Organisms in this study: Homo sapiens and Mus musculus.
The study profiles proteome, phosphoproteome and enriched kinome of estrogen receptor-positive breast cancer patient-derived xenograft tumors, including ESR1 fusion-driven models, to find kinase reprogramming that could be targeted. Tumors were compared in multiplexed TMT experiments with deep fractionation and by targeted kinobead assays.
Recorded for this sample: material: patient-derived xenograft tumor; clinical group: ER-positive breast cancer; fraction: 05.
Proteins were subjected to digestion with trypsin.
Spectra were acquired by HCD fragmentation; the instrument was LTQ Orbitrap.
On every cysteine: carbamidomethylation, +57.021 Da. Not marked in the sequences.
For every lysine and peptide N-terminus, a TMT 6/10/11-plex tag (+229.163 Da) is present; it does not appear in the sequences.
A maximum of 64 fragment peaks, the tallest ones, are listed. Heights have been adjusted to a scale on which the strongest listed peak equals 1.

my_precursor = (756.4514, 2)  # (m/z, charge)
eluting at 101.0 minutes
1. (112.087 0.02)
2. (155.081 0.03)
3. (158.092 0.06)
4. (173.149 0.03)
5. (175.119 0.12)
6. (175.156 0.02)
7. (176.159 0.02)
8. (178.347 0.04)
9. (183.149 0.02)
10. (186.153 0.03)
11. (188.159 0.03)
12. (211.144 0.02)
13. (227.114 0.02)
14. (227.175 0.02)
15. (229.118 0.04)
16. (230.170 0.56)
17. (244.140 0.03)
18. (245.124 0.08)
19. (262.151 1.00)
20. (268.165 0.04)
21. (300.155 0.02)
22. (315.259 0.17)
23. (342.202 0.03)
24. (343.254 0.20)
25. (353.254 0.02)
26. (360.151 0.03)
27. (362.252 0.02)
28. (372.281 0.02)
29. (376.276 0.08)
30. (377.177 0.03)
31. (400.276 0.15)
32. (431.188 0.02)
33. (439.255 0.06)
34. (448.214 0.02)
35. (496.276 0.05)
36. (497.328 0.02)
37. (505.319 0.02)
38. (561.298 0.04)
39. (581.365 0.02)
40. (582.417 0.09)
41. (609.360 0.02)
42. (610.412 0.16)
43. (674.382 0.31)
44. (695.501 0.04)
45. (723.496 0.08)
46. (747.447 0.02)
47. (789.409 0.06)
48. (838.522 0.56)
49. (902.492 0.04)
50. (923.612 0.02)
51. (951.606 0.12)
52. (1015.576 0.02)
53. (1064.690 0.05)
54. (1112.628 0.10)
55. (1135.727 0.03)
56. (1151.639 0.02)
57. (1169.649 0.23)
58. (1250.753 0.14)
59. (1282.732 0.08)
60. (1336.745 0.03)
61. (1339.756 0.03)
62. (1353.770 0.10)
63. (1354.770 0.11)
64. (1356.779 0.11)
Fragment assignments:
m/z 175.119: y1 +R
m/z 262.151: y2 +S
m/z 377.177: y3 +D
m/z 448.214: y4 +A
m/z 561.298: y5 +L
m/z 674.382: y6 +I
m/z 789.409: y7 +D
m/z 902.492: y8 +L
m/z 1015.576: y9 +L
m/z 1112.628: y10 +P
m/z 1169.649: y11 +G
m/z 343.254: b1 +L
m/z 400.276: b2 +G
m/z 497.328: b3 +P
m/z 610.412: b4 +L
m/z 723.496: b5 +L
m/z 838.522: b6 +D
m/z 951.606: b7 +I
m/z 1064.690: b8 +L
m/z 1135.727: b9 +A
m/z 1250.753: b10 +D
m/z 158.092: y1-NH3
m/z 244.140: y2-H2O
m/z 245.124: y2-NH3
m/z 360.151: y3-NH3
m/z 431.188: y4-NH3
m/z 1151.639: y11-H2O
m/z 315.259: a1
m/z 372.281: a2
m/z 582.417: a4
m/z 695.501: a5
m/z 923.612: a7
m/z 747.447: precursor-H2O^2
m/z 155.081: internal-GP
m/z 183.149: internal-PL-CO
m/z 211.144: internal-PL
m/z 227.175: internal-LL
m/z 229.118: internal-LD
m/z 268.165: internal-GPL
m/z 300.155: internal-LAD
m/z 342.202: internal-LLD
m/z 439.255: internal-PLLD
m/z 112.087: imm(R-NH3)
m/z 230.170: cleaved tag
Leading candidate: LGPLLDILADSR, 0.99
Modifications: only the fixed ones | Calculated monoisotopic mass: 1510.8922 Da | Mass error: -2.6 ppm | Cleavages seen: 11 of 11 | Protein match: Mannosyl-oligosaccharide glucosidase (MOGS, Q13724) | Protein positions: 709-720 | Protein's organism: Homo sapiens | Observed mass: 1510.888 Da